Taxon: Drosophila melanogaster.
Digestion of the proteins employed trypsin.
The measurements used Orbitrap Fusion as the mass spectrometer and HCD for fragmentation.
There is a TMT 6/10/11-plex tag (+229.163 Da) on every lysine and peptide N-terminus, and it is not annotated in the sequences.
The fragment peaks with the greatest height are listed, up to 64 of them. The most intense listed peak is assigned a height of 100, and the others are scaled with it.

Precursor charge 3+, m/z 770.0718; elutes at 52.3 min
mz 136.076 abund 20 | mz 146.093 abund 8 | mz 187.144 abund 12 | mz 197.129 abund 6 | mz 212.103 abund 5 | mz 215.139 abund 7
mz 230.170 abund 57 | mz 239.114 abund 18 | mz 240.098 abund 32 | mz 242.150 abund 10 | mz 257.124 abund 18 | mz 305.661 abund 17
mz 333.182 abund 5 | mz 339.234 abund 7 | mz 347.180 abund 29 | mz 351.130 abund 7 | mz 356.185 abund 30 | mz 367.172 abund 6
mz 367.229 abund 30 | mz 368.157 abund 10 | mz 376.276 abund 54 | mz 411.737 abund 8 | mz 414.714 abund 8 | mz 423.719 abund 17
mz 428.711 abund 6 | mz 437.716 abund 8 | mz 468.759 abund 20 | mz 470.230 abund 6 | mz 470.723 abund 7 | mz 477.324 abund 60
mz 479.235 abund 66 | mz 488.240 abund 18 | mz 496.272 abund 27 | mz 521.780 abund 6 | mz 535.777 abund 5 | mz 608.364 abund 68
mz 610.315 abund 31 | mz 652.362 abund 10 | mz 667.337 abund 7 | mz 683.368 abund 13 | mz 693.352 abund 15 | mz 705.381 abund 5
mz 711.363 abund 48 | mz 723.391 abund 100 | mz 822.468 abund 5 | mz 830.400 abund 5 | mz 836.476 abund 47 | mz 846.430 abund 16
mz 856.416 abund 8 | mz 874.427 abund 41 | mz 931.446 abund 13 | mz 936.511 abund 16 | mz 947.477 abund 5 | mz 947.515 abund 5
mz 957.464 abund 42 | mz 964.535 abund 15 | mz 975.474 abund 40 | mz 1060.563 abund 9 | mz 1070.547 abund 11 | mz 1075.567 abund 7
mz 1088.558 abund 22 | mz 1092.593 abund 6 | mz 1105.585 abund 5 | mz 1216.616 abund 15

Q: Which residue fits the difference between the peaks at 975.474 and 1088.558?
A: A residue mass of 113.084, that of leucine or isoleucine (L/I), matches the observed gap of 113.084.

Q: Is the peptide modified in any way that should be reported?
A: The answer is no.

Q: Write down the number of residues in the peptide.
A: 15 residues in total.

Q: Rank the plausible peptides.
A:
  HENTYTLQQQIDMTK [very high]

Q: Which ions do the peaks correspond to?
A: 136.076 = immonium Y; 187.144 = TL-CO internal; 197.129 = TL-H2O internal; 215.139 = TL internal; 230.170 = whole tag; 242.150 = LQ internal; 257.124 = QQ internal; 305.661 = b3^2; 339.234 = a1; 347.180 = b4-H2O^2; 356.185 = b4^2; 367.229 = b1; 376.276 = y1; 428.711 = b5-H2O^2; 437.716 = b5^2; 477.324 = y2; 479.235 = b6-H2O^2; 488.240 = b6^2; 496.272 = b2; 535.777 = b7-H2O^2; 608.364 = y3; 610.315 = b3; 683.368 = a4; 693.352 = b4-H2O; 705.381 = y4-H2O; 711.363 = b4; 723.391 = y4; 836.476 = y5; 846.430 = a5; 856.416 = b5-H2O; 874.427 = b5; 947.477 = a6; 947.515 = y6-NH3; 957.464 = b6-H2O; 964.535 = y6; 975.474 = b6; 1060.563 = a7; 1070.547 = b7-H2O; 1075.567 = y7-NH3; 1088.558 = b7; 1092.593 = y7; 1216.616 = b8

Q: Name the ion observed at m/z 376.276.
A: The peak at m/z 376.276 is y1: the last residue (K), charge 1+.